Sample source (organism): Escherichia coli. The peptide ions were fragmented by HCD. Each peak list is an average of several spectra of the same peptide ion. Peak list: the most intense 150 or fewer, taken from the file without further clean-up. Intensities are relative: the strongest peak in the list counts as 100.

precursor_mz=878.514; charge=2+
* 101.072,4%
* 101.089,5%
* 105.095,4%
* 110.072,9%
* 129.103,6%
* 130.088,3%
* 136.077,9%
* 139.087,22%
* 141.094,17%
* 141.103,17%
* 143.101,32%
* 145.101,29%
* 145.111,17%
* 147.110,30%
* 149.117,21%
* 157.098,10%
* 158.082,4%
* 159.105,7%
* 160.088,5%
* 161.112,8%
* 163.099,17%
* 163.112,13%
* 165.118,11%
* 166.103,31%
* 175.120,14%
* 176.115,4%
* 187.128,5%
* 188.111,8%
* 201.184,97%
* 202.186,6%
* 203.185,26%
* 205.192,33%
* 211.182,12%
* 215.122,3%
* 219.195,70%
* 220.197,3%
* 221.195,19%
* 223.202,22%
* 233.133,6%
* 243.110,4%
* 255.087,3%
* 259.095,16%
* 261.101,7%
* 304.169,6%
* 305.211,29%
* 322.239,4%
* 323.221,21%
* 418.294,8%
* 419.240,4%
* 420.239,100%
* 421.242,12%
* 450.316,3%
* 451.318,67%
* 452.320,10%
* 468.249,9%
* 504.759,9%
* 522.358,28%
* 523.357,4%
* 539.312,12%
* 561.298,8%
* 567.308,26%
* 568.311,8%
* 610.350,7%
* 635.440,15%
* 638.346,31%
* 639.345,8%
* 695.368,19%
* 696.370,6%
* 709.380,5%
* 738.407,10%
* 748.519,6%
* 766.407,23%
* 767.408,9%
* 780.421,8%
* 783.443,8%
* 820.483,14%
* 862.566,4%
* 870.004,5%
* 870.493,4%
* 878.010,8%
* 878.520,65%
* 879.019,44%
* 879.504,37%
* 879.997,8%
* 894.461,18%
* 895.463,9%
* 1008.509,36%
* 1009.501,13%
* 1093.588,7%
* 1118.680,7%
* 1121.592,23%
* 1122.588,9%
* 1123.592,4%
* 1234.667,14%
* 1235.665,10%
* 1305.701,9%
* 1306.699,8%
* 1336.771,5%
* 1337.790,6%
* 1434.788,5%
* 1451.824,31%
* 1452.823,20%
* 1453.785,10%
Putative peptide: (itraq8)-DFAGAQNLLAK(itraq8) (very high, 99%)
Elemental formula: C65[13C]14H130N20[15N]2O22
Monoisotopic mass: 1755.0140 Da
Share of listed intensity explained: 44%
Source protein: Penicillin-binding protein activator LpoA (lpoA, P45464)
Taxon: Escherichia coli
Residues whose order the peaks leave open: none
Interpreted peaks:
- 451.318: y(1)
- 522.358: y(2)
- 635.440: y(3)
- 748.519: y(4)
- 862.566: y(5)
- 1118.680: y(8)
- 1336.771: y(10)
- 420.239: b(1)
- 567.308: b(2)
- 638.346: b(3)
- 695.368: b(4)
- 766.407: b(5)
- 894.461: b(6)
- 1008.509: b(7)
- 1121.592: b(8)
- 1234.667: b(9)
- 1305.701: b(10)
- 539.312: a(2)
- 610.350: a(3)
- 738.407: a(5)
- 1093.588: a(8)
- 870.004: prec-NH3++
- 878.520: prec++
- 101.072: Imm-Q
- 305.211: intact tag
- 421.242: b(1) iso1
- 452.320: y(1) iso1
- 523.357: y(2) iso1
- 568.311: b(2) iso1
- 639.345: b(3) iso1
- 696.370: b(4) iso1
- 767.408: b(5) iso1
- 870.493: prec-NH3++ iso1
- 879.019: prec++ iso1
- 895.463: b(6) iso1
- 1009.501: b(7) iso1
- 1122.588: b(8) iso1
- 1123.592: b(8) iso2
- 1235.665: b(9) iso1
- 1306.699: b(10) iso1
- 1337.790: y(10) iso1